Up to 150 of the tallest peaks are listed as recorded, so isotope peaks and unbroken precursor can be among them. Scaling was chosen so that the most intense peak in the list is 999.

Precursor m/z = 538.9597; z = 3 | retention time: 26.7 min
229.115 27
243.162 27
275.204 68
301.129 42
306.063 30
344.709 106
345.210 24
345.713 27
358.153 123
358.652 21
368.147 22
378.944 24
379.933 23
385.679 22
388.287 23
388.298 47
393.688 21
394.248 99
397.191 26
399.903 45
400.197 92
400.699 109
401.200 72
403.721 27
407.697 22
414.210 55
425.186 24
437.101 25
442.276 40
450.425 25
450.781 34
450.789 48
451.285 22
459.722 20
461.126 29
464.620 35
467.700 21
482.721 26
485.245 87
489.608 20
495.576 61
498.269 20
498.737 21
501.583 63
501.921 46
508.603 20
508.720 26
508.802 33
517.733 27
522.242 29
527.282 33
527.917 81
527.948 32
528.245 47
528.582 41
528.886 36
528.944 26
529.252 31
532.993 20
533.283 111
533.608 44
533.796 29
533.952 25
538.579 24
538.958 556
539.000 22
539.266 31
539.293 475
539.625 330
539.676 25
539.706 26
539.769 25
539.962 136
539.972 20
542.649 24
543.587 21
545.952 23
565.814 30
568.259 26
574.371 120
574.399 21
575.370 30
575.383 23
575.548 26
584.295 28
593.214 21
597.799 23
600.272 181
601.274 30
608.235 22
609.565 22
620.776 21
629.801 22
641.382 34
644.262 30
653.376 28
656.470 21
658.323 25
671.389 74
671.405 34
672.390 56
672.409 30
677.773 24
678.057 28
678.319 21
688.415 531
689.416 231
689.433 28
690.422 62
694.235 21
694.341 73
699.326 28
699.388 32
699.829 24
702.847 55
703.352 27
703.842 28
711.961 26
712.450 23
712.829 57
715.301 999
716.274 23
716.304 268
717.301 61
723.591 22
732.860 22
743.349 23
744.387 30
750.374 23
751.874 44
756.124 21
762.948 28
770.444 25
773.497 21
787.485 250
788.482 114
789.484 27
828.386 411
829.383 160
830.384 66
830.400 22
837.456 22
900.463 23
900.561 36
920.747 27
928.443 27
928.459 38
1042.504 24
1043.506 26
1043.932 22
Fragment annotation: 275.204: y_2 +KK, 388.287: y_3 +L, 574.371: y_4 +W, 688.415: y_5 +N, 344.709: y_5²⁺, 787.485: y_6 +V, 394.248: y_6²⁺, 900.561: y_7 +I, 450.789: y_7²⁺, 565.814: y_9²⁺ +DD, 414.210: b_4, 485.245: b_5 +A, 600.272: b_6 +D, 715.301: b_7 +D, 358.153: b_7²⁺, 828.386: b_8 +I, 671.389: y_5-NH3, 770.444: y_6-NH3, 442.276: y_7-NH3²⁺, 533.283: precursor-NH3³⁺, 538.958: precursor³⁺, 301.129: internal NW, 400.197: internal VNW, 345.210: y_5²⁺ M+1, 358.652: b_7²⁺ M+1, 539.293: precursor³⁺ M+1, 539.625: precursor³⁺ M+2, 575.370: y_4 M+1, 601.274: b_6 M+1, 672.390: y_5-NH3 M+1, 689.416: y_5 M+1, 690.422: y_5 M+2, 716.304: b_7 M+1, 788.482: y_6 M+1, 789.484: y_6 M+2, 829.383: b_8 M+1, 830.384: b_8 M+2
Best match: AGREADDIVNWLKK
ID confidence: 0.99
Modifications: none | Molecular formula: C71H115N21O22 | Explained intensity: 63% | Cleavages seen: 9 of 13 | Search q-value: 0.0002 | Organism: Mus musculus | Precursor neutral mass: 1613.857 Da | Residues the ladder does not order: A1-E4

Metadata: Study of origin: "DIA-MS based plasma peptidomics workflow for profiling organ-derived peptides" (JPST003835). Species: Mus musculus. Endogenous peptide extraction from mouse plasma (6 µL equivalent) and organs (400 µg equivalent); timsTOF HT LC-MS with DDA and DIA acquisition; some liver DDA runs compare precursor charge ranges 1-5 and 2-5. Conditions of this sample: material: pancreas; extract: endogenous peptide extract. A protease was not used on the sample before the peptides were measured. The experiment used timsTOF HT as its mass spectrometer.